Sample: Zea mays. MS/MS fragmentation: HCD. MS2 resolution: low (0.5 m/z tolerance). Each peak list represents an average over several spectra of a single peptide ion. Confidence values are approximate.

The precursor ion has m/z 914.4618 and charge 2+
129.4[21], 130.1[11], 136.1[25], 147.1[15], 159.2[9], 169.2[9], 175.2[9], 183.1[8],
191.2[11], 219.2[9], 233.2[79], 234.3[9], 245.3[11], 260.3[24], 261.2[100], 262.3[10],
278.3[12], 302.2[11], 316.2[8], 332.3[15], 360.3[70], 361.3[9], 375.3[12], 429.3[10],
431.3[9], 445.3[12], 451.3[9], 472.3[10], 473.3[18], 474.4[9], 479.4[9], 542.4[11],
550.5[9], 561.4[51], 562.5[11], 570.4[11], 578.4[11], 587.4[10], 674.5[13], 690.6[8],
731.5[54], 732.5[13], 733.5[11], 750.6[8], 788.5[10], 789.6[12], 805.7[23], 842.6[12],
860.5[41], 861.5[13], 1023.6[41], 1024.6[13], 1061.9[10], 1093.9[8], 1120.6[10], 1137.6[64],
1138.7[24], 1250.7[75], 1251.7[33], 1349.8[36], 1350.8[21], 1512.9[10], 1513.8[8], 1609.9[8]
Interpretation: FAPYVLNYEGIGEDLK
P(correct): 0.99
Modifications: none
Residues whose order the peaks leave open: F1-A2, G12-E13
Peak labels: {"136.1": "Y immonium", "147.1": "y1", "191.2": "a2", "219.2": "b2", "260.3": "y2", "316.2": "b3", "375.3": "y3", "451.3": "a4", "479.4": "b4", "550.5": "a5", "561.4": "y5", "562.5": "y5+i", "578.4": "b5", "674.5": "y6", "731.5": "y7", "732.5": "y7+i", "788.5": "b7-17", "860.5": "y8", "861.5": "y8+i", "1023.6": "y9", "1024.6": "y9+i", "1120.6": "y10-17", "1137.6": "y10", "1138.7": "y10+i", "1250.7": "y11", "1251.7": "y11+i", "1349.8": "y12", "1350.8": "y12+i", "1512.9": "y13", "1513.8": "y13+i", "1609.9": "y14"}